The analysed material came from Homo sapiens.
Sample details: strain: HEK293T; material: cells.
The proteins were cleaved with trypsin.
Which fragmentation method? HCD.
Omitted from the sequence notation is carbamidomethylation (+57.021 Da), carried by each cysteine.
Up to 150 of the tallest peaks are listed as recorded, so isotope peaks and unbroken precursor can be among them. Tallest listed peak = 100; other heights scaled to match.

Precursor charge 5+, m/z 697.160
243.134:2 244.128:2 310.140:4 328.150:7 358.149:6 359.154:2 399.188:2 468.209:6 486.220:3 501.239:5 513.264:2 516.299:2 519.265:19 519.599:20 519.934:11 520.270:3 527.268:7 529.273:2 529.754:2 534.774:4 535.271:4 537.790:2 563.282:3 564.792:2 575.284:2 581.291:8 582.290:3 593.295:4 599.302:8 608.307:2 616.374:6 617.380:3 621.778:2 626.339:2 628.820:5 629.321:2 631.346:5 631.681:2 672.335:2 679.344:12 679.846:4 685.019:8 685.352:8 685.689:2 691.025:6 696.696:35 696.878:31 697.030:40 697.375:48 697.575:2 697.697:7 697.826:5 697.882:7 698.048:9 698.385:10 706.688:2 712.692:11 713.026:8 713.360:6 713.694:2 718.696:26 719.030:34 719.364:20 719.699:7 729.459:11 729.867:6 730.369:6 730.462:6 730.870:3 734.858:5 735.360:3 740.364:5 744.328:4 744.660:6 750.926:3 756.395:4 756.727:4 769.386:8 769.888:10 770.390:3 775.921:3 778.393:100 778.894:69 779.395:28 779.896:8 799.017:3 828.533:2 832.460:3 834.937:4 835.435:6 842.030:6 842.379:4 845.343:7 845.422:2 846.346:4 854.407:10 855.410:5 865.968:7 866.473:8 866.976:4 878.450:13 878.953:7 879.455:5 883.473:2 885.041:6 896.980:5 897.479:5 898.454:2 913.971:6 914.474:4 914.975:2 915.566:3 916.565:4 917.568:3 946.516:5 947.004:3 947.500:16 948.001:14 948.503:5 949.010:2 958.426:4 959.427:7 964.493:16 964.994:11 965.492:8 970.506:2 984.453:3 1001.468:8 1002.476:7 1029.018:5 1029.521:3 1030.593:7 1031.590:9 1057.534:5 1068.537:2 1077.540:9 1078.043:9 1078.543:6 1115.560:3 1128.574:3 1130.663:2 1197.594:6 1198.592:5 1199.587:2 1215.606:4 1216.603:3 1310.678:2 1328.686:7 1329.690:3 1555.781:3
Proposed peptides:
  DKYSVFNFLTLPETASLPTTQASSEKVSQHR - 0.99
Formula: C154H241N41O51 | Theoretical neutral mass: 3480.7525 Da | Matched intensity: 57% | Species: Homo sapiens | Residues the ladder does not order: D1-K2, Y3-V5, L9-T10, E25-K26, S28-R31
Ion assignments: 244.13 is b(2), 310.14 is int(PET-18), 328.15 is int(PET), 399.19 is int(PETA), 486.22 is int(PETAS), 501.24 is b(8)^2+, 519.27 is y(14)^3+, 519.60 is y(14)^3+ iso1, 519.93 is y(14)^3+ iso2, 520.27 is y(14)^3+ iso3, 527.27 is y(4), 529.27 is y(9)^2+, 564.79 is y(10)^2+, 575.28 is b(5)-18, 593.30 is b(5), 599.30 is b(10)-18^2+, 608.31 is b(10)^2+, 626.34 is y(5), 628.82 is y(11)^2+, 629.32 is y(11)^2+ iso1, 679.34 is y(12)^2+, 679.85 is y(12)^2+ iso1, 718.70 is y(20)^3+, 719.03 is y(20)^3+ iso1, 719.36 is y(20)^3+ iso2, 719.70 is y(20)^3+ iso3, 729.87 is y(13)^2+, 730.37 is y(13)^2+ iso1, 730.87 is y(13)^2+ iso2, 740.36 is b(6), 756.40 is y(21)^3+, 756.73 is y(21)^3+ iso1, 769.39 is b(13)-17^2+, 769.89 is y(14)-17^2+, 770.39 is y(14)-17^2+ iso1, 778.39 is y(14)^2+, 778.89 is y(14)^2+ iso1, 779.40 is y(14)^2+ iso2, 779.90 is y(14)^2+ iso3, 834.94 is y(15)^2+, 835.44 is y(15)^2+ iso1, 854.41 is b(7), 855.41 is b(7) iso1, 878.45 is y(16)^2+, 878.95 is y(16)^2+ iso1, 879.46 is y(16)^2+ iso2, 883.47 is y(7), 898.45 is b(16)-18^2+, 913.97 is y(17)^2+, 914.47 is y(17)^2+ iso1, 914.98 is y(17)^2+ iso2, 964.49 is y(18)^2+, 964.99 is y(18)^2+ iso1, 965.49 is y(18)^2+ iso2, 970.51 is y(8), 984.45 is b(8)-17, 1001.47 is b(8), 1002.48 is b(8) iso1, 1029.02 is y(19)^2+, 1029.52 is y(19)^2+ iso1, 1057.53 is y(9), 1068.54 is y(20)-18^2+, 1077.54 is y(20)^2+, 1078.04 is y(20)^2+ iso1, 1078.54 is y(20)^2+ iso2, 1128.57 is y(10), 1197.59 is b(10)-18, 1198.59 is b(10)-18 iso1, 1199.59 is b(10)-18 iso2, 1215.61 is b(10), 1216.60 is b(10) iso1, 1310.68 is b(11)-18, 1328.69 is b(11), 1329.69 is b(11) iso1, 1555.78 is y(14)